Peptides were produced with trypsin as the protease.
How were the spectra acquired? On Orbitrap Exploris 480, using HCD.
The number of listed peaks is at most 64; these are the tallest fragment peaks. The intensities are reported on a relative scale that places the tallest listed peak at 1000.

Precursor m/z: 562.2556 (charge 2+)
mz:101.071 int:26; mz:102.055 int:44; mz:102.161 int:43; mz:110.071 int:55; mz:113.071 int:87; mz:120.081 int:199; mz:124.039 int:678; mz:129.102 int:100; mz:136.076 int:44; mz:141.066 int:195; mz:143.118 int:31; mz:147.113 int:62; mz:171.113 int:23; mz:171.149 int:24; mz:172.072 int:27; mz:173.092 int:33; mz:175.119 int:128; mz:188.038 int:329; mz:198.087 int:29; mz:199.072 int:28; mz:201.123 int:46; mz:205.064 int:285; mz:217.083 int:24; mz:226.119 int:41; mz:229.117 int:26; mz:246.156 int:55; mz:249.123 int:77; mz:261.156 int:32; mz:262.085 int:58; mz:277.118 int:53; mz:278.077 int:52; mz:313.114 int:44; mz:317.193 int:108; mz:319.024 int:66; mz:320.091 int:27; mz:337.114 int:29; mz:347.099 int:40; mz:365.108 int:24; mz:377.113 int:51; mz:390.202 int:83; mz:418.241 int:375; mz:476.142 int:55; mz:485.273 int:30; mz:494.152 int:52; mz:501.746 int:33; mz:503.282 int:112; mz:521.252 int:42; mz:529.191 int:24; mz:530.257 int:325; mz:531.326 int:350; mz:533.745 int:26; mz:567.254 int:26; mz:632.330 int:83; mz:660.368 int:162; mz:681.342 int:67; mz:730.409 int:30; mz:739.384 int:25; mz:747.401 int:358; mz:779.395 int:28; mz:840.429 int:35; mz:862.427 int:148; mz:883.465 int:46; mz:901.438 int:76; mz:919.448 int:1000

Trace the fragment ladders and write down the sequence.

Given a precursor m/z of 562.2556 and a charge of 2+, the neutral mass equals 1122.497 Da.

y ions read from the C-terminal end; the starting point is water plus a proton (19.018):
y1 175.119: +156.101 = R
y2 246.156: +71.037 = A
y3 317.193: +71.037 = A
y4 418.241: +101.048 = T
y5 531.326: +113.085 = L/I
y6 660.368: +129.042 = E
y7 747.401: +87.033 = S
y8 862.427: +115.026 = D
y9 919.448: +57.021 = G
Delta mass, final y ion to intact peptide (MH+): 204.06 = a gap that fits G + M(+15.99) (order open)

b-ion series, N-terminus onward, starting at 1.007 (a proton):
b2 205.064: +204.057 = a gap that fits G + M(+15.99) (order open)
b3 262.085: +57.021 = G
b4 377.113: +115.028 = D

That gives [gap 204.057]GDSELTAAR; these steps do not settle the rest. Read L as L or I.

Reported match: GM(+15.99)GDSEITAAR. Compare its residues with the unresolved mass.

204.057 = GM(+15.99) (calculated 204.057)
Whole peptide: calculated 1122.498 Da, measured 1122.497.

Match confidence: 0.99
Matched peaks: y9 = 919.448, y4 = 418.241, y7 = 747.401, y5 = 531.326, precursor-CH4SO 2+ = 530.257, b2 = 205.064, b2-CH4SO = 141.066, y6 = 660.368, y8 = 862.427, y1 = 175.119, y3 = 317.193, y9-H2O = 901.438, b3 = 262.085, y2 = 246.156, b4 = 377.113, b4-CH4SO = 313.114, Imm-E = 102.055, int. TA = 173.092, y10-CH4SO 2+ = 501.746, b3-CH4SO = 198.087, int. SE-H2O = 199.072, int. M(+15.99)GD = 320.091, y10 2+ = 533.745, b6-CH4SO = 529.191, int. SE = 217.083